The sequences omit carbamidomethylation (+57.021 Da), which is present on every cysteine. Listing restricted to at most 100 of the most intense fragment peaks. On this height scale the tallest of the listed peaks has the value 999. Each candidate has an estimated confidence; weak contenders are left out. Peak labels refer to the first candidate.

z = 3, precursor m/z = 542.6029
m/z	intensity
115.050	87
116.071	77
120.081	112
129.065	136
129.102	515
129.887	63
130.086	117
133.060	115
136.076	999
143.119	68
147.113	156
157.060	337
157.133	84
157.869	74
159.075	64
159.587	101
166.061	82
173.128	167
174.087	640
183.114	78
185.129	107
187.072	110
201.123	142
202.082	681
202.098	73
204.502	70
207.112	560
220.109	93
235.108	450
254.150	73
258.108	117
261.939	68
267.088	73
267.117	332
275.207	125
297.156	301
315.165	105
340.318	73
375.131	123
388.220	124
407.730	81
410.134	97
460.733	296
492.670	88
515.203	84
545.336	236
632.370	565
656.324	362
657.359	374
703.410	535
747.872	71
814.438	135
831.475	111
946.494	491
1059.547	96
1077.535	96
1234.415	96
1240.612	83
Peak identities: y1 at 147.11 | y2 at 275.21 | y5 at 545.34 | y6 at 632.37 | y7 at 703.41 | y8 at 831.48 | y9 at 946.49 | y10 at 1077.54 | y11 at 1240.61 | y12 2+ at 656.32 | b2 at 202.08 | b3 at 315.17 | y1-H2O at 129.10 | y1-NH3 at 130.09 | y8-NH3 at 814.44 | y8-NH3 2+ at 407.73 | y14-NH3 2+ at 747.87 | b3-H2O at 297.16 | a2 at 174.09 | internal IA-CO at 157.13 | internal AS at 159.08 | internal SI-CO at 173.13 | internal SI-H2O at 183.11 | internal IA at 185.13 | internal SI at 201.12 | internal AY-CO at 207.11 | internal AY at 235.11 | internal MDQ at 375.13 | imm Y at 136.08
Candidate: NSIAYMDQASGNVKK - confident
Calculated mass: 1624.7879 Da
Share of listed intensity explained: 70%
Bond coverage: 11 of 14
Organism: Homo sapiens
Observed mass: 1624.787 Da
Residues whose order the peaks leave open: N1-S2, G11-V13

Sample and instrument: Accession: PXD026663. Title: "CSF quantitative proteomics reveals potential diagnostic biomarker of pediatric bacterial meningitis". Species of origin: Homo sapiens. The sample: material: cerebrospinal fluid. Cleaved with trypsin. Measurements were performed with Q Exactive as the instrument. Fragment m/z values are singly charged equivalents where a charge could be assigned, and as recorded otherwise.